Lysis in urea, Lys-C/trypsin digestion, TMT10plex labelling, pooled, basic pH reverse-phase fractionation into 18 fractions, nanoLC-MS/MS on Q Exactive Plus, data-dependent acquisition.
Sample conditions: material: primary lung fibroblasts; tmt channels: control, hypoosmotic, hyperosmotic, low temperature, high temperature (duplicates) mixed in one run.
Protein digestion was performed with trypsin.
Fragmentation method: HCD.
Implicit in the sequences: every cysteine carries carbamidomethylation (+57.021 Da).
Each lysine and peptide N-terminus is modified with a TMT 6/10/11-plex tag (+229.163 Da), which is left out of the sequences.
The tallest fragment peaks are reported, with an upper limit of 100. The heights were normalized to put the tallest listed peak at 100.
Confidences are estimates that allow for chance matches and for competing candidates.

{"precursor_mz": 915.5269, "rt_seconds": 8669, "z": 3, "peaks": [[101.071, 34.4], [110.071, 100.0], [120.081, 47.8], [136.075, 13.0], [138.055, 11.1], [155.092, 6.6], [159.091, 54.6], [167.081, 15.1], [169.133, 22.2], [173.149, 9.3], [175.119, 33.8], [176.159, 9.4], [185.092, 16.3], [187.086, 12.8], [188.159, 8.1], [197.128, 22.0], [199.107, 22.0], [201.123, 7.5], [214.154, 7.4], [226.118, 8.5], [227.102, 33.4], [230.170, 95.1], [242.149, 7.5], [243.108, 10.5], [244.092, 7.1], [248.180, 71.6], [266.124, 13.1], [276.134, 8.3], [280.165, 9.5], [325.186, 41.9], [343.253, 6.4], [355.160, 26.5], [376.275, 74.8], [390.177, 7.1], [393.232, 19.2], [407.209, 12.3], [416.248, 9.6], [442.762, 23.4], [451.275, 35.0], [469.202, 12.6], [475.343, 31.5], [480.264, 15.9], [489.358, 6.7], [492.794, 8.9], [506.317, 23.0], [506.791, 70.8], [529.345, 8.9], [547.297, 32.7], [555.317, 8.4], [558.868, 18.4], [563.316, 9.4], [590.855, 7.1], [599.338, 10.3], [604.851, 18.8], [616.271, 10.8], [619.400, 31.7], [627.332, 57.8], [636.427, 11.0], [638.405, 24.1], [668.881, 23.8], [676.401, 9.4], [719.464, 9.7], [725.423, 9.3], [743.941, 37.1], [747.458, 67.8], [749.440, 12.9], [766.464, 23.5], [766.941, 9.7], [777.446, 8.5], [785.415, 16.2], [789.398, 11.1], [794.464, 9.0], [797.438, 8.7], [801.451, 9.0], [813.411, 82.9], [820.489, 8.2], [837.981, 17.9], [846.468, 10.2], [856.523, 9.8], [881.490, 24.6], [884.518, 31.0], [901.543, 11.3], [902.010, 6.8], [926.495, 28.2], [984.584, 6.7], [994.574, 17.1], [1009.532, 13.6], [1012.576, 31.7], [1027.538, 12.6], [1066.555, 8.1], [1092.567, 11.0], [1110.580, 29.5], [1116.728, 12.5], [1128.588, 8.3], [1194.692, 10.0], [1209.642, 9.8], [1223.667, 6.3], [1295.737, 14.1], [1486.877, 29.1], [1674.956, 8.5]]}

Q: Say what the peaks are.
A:
- y1 +K, 376.275
- y2 +V, 475.343
- y3 +Y, 638.405
- y4 +Q, 766.464
- y5 +D, 881.490
- y6 +L, 994.574
- y8 +SL, 1194.692
- y9 +T, 1295.737
- b1 +Y, 393.232
- b2 +L, 506.317
- b3 +L, 619.400
- b4 +Q, 747.458
- b5 +H, 884.518
- b5^2, 442.762
- b6 +Q, 1012.576
- b6^2, 506.791
- b7^2 +P, 555.317
- b8^2 +V, 604.851
- b9^2 +Q, 668.881
- b10^2 +L, 725.423
- y4-17, 749.440
- b11-18^2, 766.941
- a4, 719.464
- a5, 856.523
- a6, 984.584
- QPV internal, 325.186
- imm. Q, 101.071
- imm. H, 110.071
- imm. Y, 136.075
- whole tag, 230.170

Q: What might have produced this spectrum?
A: YLLQHQPVQLTSLLDQYVK
Conf.: very high, 99%

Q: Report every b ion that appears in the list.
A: b1, b2, b3, b4, b5, b6, b7, b8, b9 and b10.